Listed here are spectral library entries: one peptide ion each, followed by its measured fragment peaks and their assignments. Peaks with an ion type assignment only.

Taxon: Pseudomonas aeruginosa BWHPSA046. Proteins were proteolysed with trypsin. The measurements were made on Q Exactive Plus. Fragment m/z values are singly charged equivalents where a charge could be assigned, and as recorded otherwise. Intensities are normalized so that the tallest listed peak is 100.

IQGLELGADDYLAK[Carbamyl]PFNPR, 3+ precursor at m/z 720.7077
171.113 2 internal GL
225.123 2 b2-NH3
242.151 4 b2
255.146 2 y2-NH3
272.171 6 y2
299.172 3 b3
386.215 2 y3
428.215 2 internal QGLE
533.284 4 y4
541.299 6 b5
630.335 100 y5
654.377 2 b6
784.407 5 y6-NH3
801.437 14 y6
855.448 9 y7-NH3
872.474 27 y7
985.555 6 y8
1012.494 17 b10
1175.565 10 b11
1359.681 3 b13
Confidence: probable, 90%